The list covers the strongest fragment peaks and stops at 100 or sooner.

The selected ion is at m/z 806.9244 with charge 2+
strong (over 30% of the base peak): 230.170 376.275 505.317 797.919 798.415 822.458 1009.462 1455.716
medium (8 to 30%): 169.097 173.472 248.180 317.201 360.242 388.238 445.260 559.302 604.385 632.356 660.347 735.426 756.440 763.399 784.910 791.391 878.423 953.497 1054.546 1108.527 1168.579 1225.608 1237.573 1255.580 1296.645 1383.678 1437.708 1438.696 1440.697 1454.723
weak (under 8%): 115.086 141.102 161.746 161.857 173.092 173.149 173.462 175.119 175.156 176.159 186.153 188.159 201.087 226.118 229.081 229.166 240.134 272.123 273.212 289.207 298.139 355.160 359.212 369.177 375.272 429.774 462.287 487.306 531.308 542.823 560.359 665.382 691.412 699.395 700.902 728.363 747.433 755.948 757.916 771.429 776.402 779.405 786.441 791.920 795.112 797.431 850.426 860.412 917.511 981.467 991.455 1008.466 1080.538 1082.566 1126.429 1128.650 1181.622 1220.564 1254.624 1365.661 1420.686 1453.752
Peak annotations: cleaved tag (230.170), precursor-NH3²⁺ (798.415), y1 (376.275), precursor-H2O²⁺ (797.919), y5 (822.458), y2 (505.317), b8 (1009.462), b10 (1237.573), b9 (1108.527), b5 (660.347), y3 (604.385), b1 (317.201), b7 (878.423), y9 (1225.608), b6 (791.391), y6 (953.497), y10 (1296.645), b2 (388.238), b4 (559.302), y4 (735.426), y7 (1054.546), b3 (445.260), a6 (763.399), a5 (632.356), a2 (360.242), y8 (1168.579), b8-H2O (991.455), a8 (981.467), a1 (289.207), b7-H2O (860.412), a7 (850.426), a4 (531.308), y2-H2O (487.306), a9 (1080.538)
Ranked matches:
1) (+229.16)-SAGNTMSMVEK(+229.16) [99%]
Intensity explained: 63%
Backbone bonds with an ion: 10 of 10
Source protein: Small ribosomal subunit protein uS10m (CTHT_0022500, G0S4E2)
Residues: 692-702

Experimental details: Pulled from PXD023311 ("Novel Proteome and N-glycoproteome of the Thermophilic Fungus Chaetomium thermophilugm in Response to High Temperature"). Species: Thermochaetoides thermophila. Conditions of this sample: strain: CGMCC 3.17990; material: mycelium; medium: CCM medium; time: 3 days growth; temperature: 30, 50 and 55 °C mixed in one TMT set; fraction: 4. Protease for the digest: trypsin. Acquired on Q Exactive Plus with HCD.